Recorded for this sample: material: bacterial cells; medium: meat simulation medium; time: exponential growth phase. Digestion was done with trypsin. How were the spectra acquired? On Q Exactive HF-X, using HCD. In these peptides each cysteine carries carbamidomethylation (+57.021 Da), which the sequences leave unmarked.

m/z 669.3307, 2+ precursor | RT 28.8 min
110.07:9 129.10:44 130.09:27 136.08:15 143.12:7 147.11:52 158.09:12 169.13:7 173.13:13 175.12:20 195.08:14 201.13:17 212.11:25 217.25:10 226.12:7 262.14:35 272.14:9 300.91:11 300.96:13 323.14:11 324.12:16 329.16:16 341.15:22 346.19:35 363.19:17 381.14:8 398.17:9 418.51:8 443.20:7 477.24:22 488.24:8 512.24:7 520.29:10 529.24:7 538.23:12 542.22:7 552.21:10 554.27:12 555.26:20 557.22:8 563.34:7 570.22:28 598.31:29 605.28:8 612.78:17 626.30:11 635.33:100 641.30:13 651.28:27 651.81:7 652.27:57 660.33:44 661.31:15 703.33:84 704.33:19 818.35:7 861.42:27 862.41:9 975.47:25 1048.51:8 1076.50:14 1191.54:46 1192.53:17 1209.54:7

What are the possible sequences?
LSYRDPENTDK
How sure: almost certain, 99%

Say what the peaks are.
{"y1-18": 129.10, "y1-17": 130.09, "immonium Y": 136.08, "y1": 147.11, "a2": 173.13, "b2": 201.13, "y2": 262.14, "int PEN-18": 323.14, "int PEN": 341.15, "b3-18": 346.19, "y3": 363.19, "y4": 477.24, "b8^2+": 488.24, "b4": 520.29, "int PENTD": 557.22, "y10^2+": 612.78, "b5": 635.33, "parent-18^2+": 660.33, "y6": 703.33, "y7": 818.35, "b7": 861.42, "b8": 975.47, "b9": 1076.50, "b10": 1191.54}

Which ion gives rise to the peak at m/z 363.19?
The ion y3 gives the peak at m/z 363.19; it corresponds to the last 3 residues (TDK), charge 1+.

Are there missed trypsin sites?
1, located after R4.